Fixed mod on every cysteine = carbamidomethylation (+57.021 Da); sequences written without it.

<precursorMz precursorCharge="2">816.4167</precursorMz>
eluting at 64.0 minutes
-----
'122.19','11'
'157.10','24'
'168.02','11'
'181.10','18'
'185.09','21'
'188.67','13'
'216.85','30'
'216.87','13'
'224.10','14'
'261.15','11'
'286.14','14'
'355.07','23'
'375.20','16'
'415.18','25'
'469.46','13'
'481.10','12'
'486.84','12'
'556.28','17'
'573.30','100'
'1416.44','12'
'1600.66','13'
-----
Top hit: SPTEFVDVAIPTNNK, highly likely, 90%
Mods: none
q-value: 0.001
Protein's organism: Aspergillus fumigatus
Specificity: one end was not made by the enzyme
Order taken from the database: S1-P2, F5-I10, P11-T12, N14-K15
Annotation:
- a2, 157.10
- b2, 185.09
- y2, 261.15
- b3, 286.14
- y3, 375.20
- b4, 415.18
- y5-NH3, 556.28
- y5, 573.30

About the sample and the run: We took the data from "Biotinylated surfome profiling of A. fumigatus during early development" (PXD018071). The origin of the sample is Aspergillus fumigatus CEA10. Experimental condition: strain: CEA10; extract: SDS buffer extract. Digestion protease: trypsin. Instrument for these spectra: Q Exactive HF.